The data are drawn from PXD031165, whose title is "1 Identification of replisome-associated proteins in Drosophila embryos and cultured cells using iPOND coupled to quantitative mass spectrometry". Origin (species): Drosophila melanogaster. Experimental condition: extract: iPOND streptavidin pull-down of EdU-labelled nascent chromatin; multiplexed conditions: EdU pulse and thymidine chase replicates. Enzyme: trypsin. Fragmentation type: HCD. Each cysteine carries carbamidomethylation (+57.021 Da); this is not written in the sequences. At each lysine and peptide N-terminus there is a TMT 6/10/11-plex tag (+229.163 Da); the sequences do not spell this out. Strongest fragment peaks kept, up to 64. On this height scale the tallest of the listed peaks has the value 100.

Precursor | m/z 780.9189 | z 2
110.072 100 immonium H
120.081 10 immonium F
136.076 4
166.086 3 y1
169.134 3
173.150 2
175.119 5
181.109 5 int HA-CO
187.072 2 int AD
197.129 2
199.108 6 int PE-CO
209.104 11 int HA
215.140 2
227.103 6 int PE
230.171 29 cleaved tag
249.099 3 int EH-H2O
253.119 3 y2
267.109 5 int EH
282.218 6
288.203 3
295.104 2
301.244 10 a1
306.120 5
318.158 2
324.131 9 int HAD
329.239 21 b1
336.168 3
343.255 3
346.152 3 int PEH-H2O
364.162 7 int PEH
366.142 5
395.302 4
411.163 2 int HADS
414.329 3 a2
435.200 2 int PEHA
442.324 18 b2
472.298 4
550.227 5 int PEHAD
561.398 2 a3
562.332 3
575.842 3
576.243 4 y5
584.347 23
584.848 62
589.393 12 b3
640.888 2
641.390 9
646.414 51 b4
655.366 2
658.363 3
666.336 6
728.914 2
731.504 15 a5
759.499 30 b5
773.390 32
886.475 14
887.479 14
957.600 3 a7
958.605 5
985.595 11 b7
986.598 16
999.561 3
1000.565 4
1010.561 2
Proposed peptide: VLFGIPEHADSF, 0.99
Intensity explained: 60%; Protein's organism: Drosophila melanogaster; Measured neutral mass: 1559.823 Da; Order not shown by the fragments: P6-E7, H8-D10